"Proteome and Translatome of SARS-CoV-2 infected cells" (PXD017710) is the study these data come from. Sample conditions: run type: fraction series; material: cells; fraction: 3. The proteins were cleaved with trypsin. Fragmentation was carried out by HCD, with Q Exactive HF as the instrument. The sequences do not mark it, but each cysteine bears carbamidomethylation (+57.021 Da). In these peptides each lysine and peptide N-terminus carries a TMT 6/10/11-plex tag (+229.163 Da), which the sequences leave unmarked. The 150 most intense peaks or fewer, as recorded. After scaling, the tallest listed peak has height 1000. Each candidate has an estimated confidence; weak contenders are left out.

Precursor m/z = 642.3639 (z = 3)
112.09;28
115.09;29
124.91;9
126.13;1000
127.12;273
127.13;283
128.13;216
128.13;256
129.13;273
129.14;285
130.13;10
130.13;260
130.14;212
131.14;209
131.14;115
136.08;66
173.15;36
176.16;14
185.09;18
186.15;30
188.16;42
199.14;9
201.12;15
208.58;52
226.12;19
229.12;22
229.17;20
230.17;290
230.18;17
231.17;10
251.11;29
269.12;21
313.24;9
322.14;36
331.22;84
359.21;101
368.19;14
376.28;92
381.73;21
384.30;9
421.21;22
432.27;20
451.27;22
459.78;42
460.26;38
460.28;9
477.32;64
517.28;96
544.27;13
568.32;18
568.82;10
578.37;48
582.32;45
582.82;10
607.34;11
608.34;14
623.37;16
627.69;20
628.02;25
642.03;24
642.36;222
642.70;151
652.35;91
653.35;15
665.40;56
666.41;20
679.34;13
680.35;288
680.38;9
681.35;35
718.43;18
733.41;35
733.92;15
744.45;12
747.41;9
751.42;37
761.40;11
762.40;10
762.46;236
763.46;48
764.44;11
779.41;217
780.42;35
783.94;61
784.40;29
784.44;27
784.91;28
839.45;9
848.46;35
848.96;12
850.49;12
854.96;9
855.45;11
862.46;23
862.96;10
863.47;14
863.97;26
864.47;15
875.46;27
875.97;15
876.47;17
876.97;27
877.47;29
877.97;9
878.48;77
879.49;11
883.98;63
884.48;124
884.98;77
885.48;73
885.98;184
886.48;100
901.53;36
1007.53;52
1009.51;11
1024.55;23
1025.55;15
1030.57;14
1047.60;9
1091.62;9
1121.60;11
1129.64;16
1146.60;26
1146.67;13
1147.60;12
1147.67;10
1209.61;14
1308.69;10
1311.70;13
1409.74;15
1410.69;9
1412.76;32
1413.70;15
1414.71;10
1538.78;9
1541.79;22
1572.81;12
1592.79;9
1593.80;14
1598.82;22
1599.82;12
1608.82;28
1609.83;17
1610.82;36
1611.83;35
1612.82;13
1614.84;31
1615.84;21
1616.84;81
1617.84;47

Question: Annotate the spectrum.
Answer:
376.28  y1 +K
477.32  y2 +T
578.37  y3 +T
665.40  y4 +S
762.46  y5 +P
381.73  y5++
459.78  y6++ +R
1047.60  y7 +E
1146.67  y8 +V
623.37  y9++ +V
733.41  y11++ +GY
783.94  y12++ +T
359.21  b1 +E
460.26  b2 +T
517.28  b3 +G
680.35  b4 +Y
779.41  b5 +V
878.48  b6 +V
1007.53  b7 +E
582.32  b8++ +R
744.45  y5-H2O
901.53  y6-NH3
451.27  y6-NH3++
1030.57  y7-NH3
1129.64  y8-NH3
761.40  b5-H2O
1146.60  b8-NH3
331.22  a1
432.27  a2
652.35  a4
751.42  a5
850.49  a6
642.36  prec+++
185.09  int PS
199.14  int VV
201.12  int VE-CO
229.12  int VE
322.14  int TGY
421.21  int TGYV
112.09  immonium R-NH3
136.08  immonium Y
230.17  whole tag
126.13  tag reporter
127.12  tag reporter
127.13  tag reporter
128.13  tag reporter
128.13  tag reporter
129.13  tag reporter
129.14  tag reporter
130.13  tag reporter
130.13  tag reporter
130.14  tag reporter
131.14  tag reporter
131.14  tag reporter
231.17  whole tag 13C
460.28  y6++ 13C
582.82  b8++ 13C
642.70  prec+++ 13C
653.35  a4 13C
666.41  y4 13C
681.35  b4 13C
733.92  y11++ 13C
763.46  y5 13C
780.42  b5 13C
784.44  y12++ 13C
879.49  b6 13C
1147.60  b8-NH3 13C
1147.67  y8 13C

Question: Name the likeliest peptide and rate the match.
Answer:
* ETGYVVERPSTTK [0.99]

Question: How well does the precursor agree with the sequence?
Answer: Error in ppm: +1.4 (calculated m/z 642.3630).

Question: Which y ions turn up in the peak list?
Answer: y1, y2, y3, y4, y5, y6, y7, y8, y9, y11 and y12.